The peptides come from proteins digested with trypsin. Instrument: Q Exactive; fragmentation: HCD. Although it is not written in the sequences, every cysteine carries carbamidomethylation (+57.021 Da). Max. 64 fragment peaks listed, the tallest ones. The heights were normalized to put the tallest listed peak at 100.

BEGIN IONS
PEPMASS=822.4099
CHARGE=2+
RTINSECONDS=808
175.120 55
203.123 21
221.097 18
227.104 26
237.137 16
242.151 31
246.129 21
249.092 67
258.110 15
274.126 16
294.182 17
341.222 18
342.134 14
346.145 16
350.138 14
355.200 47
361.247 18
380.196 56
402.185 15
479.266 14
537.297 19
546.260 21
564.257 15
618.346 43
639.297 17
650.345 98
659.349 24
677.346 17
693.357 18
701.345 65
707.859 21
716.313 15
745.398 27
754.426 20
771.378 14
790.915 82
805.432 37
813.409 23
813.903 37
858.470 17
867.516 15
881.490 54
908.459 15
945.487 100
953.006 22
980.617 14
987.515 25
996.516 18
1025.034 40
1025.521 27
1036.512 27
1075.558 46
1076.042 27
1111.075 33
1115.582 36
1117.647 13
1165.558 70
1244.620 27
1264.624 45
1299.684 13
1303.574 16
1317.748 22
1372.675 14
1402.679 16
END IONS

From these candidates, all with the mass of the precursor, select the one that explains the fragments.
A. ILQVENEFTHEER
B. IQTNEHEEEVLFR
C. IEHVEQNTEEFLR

C

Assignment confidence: 0.99
Annotation:
y1	175.120
y5	693.357
y7	908.459
y8	1036.512
y9	1165.558
y10	1264.624
y11^2+	701.345
b3	380.196
b4	479.266
prec-H2O^2+	813.409
prec-NH3^2+	813.903